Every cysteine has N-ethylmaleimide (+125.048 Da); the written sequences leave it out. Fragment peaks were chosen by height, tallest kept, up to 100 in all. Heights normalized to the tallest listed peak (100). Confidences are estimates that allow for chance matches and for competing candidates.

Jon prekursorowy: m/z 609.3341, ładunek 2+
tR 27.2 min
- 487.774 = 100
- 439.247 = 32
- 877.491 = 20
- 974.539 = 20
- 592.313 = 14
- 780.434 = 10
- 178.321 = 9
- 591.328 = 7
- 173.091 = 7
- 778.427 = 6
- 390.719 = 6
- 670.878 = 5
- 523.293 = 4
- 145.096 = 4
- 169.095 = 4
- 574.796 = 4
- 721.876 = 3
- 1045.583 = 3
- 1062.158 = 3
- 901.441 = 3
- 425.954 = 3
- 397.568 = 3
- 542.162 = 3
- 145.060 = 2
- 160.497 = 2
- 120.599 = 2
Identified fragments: 145.096 is a2, 169.095 is AP internal, 173.091 is b2, 390.719 is y8++, 439.247 is y9++, 487.774 is y10++, 523.293 is y11++, 780.434 is y8, 877.491 is y9, 974.539 is y10, 1045.583 is y11
Rank 1: TAAPPPATAAPPR
Chance of being right: 0.90
Modified residues: none; Formula: C54H88N16O16; Calculated mass: 1216.6564 Da; Explained intensity: 76%; Bonds covered: 4 of 12; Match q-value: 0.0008; Order not fixed by the main ion series: T1-A2, P6-R13

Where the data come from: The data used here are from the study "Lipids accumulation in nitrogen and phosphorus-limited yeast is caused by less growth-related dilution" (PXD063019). The study covers Yarrowia lipolytica and Rhodotorula toruloides. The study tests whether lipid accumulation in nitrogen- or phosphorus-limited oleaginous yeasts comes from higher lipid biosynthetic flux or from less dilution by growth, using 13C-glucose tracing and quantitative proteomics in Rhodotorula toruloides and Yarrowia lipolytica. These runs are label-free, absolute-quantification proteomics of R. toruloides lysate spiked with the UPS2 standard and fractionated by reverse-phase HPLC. Conditions of this sample: strain: IFO0880; material: cells; method: label-free data-dependent acquisition, Orbitrap Fusion Lumos. Proteins were proteolysed with trypsin. The experiment used HCD for fragmentation.